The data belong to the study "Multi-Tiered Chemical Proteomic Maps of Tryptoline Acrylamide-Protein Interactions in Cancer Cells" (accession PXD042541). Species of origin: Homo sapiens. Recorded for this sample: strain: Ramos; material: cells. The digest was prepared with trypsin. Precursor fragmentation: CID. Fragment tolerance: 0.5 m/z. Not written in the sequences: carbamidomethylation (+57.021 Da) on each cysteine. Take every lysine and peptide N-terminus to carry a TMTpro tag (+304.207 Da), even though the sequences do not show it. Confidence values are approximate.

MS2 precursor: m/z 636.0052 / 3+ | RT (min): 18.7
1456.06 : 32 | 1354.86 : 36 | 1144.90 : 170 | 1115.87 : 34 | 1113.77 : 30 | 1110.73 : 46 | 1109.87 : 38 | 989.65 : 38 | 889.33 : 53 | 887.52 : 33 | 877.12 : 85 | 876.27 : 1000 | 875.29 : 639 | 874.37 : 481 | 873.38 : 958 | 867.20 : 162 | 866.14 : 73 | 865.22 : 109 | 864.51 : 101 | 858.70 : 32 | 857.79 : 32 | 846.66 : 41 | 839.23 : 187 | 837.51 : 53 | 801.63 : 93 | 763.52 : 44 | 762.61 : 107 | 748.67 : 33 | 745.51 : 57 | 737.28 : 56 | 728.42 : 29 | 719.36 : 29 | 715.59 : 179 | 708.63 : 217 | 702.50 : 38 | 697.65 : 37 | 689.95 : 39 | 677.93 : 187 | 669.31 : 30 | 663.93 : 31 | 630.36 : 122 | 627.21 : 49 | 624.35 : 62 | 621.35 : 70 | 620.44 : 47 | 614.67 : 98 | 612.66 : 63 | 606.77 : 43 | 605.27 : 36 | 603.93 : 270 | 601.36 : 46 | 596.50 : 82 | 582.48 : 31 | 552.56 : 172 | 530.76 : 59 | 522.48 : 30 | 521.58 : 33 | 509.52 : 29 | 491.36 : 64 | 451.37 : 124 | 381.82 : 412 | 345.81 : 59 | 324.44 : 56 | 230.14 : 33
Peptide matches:
- ADRDPSNMYTK: 0.99
Molecular formula: C69[13C]14H134N18[15N]4O26S
Theoretical neutral mass: 1904.9911 Da
Protein: UDP-N-acetylglucosamine transferase subunit ALG14 (ALG14, Q96F25)
Observed mass: 1904.994 Da
Stretches of unproven order: A1-D2, P5-N7
Assigned peaks: y1 +K = 451.37, y2 +T = 552.56, y3 +Y = 715.59, y4 +M = 846.66, y7 +PSN = 1144.90, y9^2+ +RD = 708.63, b2 +AD = 491.36, b3^2+ +R = 324.44, b4 +D = 762.61, b4^2+ = 381.82, b8^2+ = 596.50, b9 +Y = 1354.86, b9^2+ = 677.93, b10^2+ +T = 728.42, y3-H2O = 697.65, b4-NH3 = 745.51, b4 13C = 763.52